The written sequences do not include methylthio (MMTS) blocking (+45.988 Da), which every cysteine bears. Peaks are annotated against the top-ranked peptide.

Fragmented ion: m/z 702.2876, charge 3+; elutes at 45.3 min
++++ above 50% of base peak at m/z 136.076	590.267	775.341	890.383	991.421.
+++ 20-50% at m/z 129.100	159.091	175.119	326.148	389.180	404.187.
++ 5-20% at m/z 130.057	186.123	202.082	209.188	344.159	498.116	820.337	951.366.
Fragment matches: 175.119 is y1 +R; 404.187 is y3 +ND; 590.267 is y4 +W; 775.341 is y6 +GQ; 890.383 is y7 +D; 991.421 is y8 +T; 186.123 is b2 +GK; 820.337 is b7; 951.366 is b8 +M; 136.076 is imm. Y; 159.091 is imm. W
ID: GKEQCVEMYTDGQWNDR
Match confidence: almost certain
Could also be: -
Mods: only the fixed ones
Chemical formula: C86H129N25O31S3
Monoisotopic mass: 2103.8448 Da
Matched intensity: 75%
Precursor neutral mass: 2103.841 Da
Order not fixed by the main ion series: G1-K2, E3-E7, G12-Q13, N15-D16

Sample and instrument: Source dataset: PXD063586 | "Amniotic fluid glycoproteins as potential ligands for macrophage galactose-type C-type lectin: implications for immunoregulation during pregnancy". The sample is from Homo sapiens. Experimental condition: material: amniotic fluid. Cleaved with trypsin. Recorded on Orbitrap Exploris 480.